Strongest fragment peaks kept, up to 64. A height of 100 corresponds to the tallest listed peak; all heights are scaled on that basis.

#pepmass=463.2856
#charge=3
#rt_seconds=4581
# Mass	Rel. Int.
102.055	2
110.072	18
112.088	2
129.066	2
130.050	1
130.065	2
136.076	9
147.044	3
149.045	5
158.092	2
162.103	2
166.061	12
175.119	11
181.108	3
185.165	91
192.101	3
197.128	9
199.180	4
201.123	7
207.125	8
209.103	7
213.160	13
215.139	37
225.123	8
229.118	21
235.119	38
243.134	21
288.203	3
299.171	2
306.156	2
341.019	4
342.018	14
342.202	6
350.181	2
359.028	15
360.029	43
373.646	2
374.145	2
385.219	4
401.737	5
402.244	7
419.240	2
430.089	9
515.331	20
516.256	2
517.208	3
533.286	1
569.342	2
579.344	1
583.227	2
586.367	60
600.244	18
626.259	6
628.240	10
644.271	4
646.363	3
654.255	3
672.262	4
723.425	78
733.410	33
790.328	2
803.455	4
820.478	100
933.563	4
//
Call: LVELLPHALNLR (firm, 99%)
Modified residues: none; Chemical formula: C64H110N18O16; Precursor error: +0.2 ppm; Matched intensity: 72%; Cleavages seen: 10 of 11; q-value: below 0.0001; Taxon: Priestia megaterium; Precursor neutral mass: 1386.835 Da; Order not fixed by the main ion series: L1-V2
Interpreted peaks: immonium E at 102.055 | immonium H at 110.072 | immonium R-NH3 at 112.088 | y1-NH3 at 158.092 | y1 at 175.119 | HA-CO internal at 181.108 | a2 at 185.165 | VE-CO internal at 201.123 | PH-CO internal at 207.125 | HA internal at 209.103 | b2 at 213.160 | EL-CO internal at 215.139 | EL-H2O internal at 225.123 | VE internal at 229.118 | PH internal at 235.119 | EL internal at 243.134 | y2 at 288.203 | ALN internal at 299.171 | PHA internal at 306.156 | b3 at 342.202 | y3-NH3 at 385.219 | y3 at 402.244 | LPHA internal at 419.240 | y4 at 515.331 | PHALN internal at 533.286 | y5-NH3 at 569.342 | y10-H2O²⁺ at 579.344 | y5 at 586.367 | PHALNL internal at 646.363 | y6 at 723.425 | y7-NH3 at 803.455 | y7 at 820.478 | y8 at 933.563

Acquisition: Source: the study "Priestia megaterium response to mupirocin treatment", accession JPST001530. This sample is of Priestia megaterium NBRC 15308 = ATCC 14581 origin. Experimental condition: strain: NBRC 15308 (ATCC 14581). Digestion enzyme: trypsin. For these measurements the instrument was Q Exactive.